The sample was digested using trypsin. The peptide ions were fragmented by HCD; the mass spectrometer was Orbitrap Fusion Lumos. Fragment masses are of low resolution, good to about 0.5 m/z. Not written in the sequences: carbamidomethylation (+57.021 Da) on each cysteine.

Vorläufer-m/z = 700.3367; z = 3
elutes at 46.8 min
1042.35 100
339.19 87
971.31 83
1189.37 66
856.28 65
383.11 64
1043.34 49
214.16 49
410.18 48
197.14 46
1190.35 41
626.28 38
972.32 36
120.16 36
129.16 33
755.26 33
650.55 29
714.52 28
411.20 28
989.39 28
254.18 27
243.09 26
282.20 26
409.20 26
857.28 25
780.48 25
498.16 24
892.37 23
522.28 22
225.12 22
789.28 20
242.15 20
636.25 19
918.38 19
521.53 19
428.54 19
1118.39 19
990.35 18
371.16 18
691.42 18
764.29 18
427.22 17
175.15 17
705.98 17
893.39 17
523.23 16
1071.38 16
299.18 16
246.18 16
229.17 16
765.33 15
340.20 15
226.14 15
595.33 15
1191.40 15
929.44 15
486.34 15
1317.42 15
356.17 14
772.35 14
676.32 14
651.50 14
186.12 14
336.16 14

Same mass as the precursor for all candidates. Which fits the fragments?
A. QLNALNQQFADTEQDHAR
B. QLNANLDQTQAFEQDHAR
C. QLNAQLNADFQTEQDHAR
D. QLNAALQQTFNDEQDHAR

Candidate A: QLNALNQQFADTEQDHAR.

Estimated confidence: near certain, 99%
Peaks accounted for:
175.15,y1+
246.18,y2+
383.11,y3+
498.16,y4+
626.28,y5+
755.26,y6+
856.28,y7+
971.31,y8+
486.34,y8++
1042.35,y9+
521.53,y9++
1189.37,y10+
595.33,y10++
1317.42,y11+
780.48,y13++
929.44,y16++
242.15,b2+
356.17,b3+
427.22,b4+
225.12,b2-NH3+
409.20,b4-H2O+
636.25,b6-H2O+
764.29,b7-H2O+
892.37,b8-H2O+
918.38,b16-H2O++
214.16,a2+
120.16,immonium F
857.28,y7+ iso1
972.32,y8+ iso1
1043.34,y9+ iso1
1190.35,y10+ iso1